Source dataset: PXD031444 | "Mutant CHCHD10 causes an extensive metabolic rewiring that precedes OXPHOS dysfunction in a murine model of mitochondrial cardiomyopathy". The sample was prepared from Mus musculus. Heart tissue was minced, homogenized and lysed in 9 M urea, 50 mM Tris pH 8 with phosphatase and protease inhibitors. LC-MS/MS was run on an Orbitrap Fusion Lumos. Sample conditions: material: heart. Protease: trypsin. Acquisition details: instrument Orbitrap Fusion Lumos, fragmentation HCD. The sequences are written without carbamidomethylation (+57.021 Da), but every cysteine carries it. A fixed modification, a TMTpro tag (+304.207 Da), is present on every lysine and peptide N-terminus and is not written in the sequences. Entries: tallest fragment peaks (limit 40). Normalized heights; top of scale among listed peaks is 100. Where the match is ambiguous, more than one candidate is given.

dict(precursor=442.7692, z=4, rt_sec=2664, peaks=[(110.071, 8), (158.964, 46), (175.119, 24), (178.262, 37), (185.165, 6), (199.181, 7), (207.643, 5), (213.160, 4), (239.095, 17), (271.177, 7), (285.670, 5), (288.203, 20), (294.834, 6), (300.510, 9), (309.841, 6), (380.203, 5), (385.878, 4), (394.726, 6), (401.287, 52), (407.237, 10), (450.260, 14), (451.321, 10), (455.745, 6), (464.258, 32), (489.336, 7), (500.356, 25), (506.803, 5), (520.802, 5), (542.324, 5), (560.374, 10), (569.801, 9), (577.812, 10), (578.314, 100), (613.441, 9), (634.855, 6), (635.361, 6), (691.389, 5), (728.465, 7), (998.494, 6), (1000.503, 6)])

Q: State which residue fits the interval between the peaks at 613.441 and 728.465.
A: The distance between the peaks is 115.024, which fits the residue mass of aspartate (D), 115.027.

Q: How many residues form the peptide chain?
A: Number of residues: 12.

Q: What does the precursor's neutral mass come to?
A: The calculation (m/z − 1.00728) × 4 returns 1767.048 Da.

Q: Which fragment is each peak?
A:
m/z 110.071: immonium H
m/z 175.119: y_1
m/z 185.165: int LV-28
m/z 213.160: int LV
m/z 271.177: y_2-17
m/z 288.203: y_2
m/z 309.841: b_5^3
m/z 385.878: b_7^3
m/z 401.287: y_3
m/z 407.237: b_4^2
m/z 455.745: b_5-17^2
m/z 464.258: b_5^2
m/z 500.356: y_4
m/z 520.802: b_6^2
m/z 569.801: b_7-17^2
m/z 578.314: b_7^2
m/z 613.441: y_5
m/z 634.855: b_8^2
m/z 635.361: b_8^2 iso1
m/z 728.465: y_6

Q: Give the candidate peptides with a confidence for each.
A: TRHNNLDLVIIR
Confidence: 99%

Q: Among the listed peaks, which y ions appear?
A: y1, y2, y3, y4, y5 and y6.